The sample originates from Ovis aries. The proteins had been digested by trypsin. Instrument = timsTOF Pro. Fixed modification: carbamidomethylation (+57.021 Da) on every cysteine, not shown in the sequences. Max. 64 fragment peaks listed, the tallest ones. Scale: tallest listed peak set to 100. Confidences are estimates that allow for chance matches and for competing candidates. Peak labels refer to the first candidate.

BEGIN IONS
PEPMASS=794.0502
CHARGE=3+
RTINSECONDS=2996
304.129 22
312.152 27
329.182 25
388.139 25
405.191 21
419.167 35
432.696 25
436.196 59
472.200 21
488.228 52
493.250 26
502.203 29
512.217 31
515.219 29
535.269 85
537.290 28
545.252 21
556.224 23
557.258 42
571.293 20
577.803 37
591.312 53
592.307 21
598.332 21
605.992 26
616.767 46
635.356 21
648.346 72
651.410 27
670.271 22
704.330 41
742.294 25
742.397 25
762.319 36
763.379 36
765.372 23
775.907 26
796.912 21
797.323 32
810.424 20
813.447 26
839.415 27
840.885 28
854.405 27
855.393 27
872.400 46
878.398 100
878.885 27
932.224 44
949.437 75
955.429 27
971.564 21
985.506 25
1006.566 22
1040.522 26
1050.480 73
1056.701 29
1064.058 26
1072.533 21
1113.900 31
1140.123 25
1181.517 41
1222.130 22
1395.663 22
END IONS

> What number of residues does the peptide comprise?
It has 21 residues.

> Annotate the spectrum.
y(7) 878.398 | y(4) 535.269 | y(8) 949.437 | y(9) 1050.480 | y(5) 648.346 | y(3) 436.196 | b(8) 872.400 | y(10) 1181.517 | y(6) 763.379 | y(3)-17 419.167 | b(8)-18 854.405 | internal LTN 329.182 | b(7)-17 742.294 | b(5)-17 556.224 | y(12) 1395.663 | internal MTA 304.129

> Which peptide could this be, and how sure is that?
ELTNDGELILTMTADDIVCTR
Probability: 99%
Could also be: -